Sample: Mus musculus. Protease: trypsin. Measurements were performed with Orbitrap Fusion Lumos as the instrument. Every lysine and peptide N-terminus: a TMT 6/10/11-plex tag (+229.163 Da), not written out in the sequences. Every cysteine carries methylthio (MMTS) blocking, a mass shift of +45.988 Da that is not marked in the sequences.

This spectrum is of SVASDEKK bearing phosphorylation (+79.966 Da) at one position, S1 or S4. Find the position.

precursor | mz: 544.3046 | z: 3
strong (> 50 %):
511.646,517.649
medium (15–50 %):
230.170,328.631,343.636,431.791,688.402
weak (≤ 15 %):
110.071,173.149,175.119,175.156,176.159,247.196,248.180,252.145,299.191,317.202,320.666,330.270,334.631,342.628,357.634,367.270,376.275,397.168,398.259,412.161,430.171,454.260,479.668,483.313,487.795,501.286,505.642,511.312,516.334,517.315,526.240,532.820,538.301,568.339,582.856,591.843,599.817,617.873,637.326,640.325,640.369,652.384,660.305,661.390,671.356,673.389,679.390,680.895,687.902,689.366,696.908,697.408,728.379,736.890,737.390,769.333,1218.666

What is seen for b1+ at 397.168, y6++ at 568.339 and y7++ at 617.873 fits S1 and does not fit S4. Result: site S1, S[Phospho]VASDEKK.

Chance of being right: 0.99
Fragment ions:
230.17,tag ion
367.27,y2++
376.28,y1+
397.17,b1+
398.26,b2-H3PO4+
431.79,y3++
511.65,precursor-H3PO4+++
532.82,y5++
538.30,precursor-H2O+++
568.34,y6++
617.87,y7++
671.36,b5-H3PO4+
689.37,internal SDEK
769.33,b5+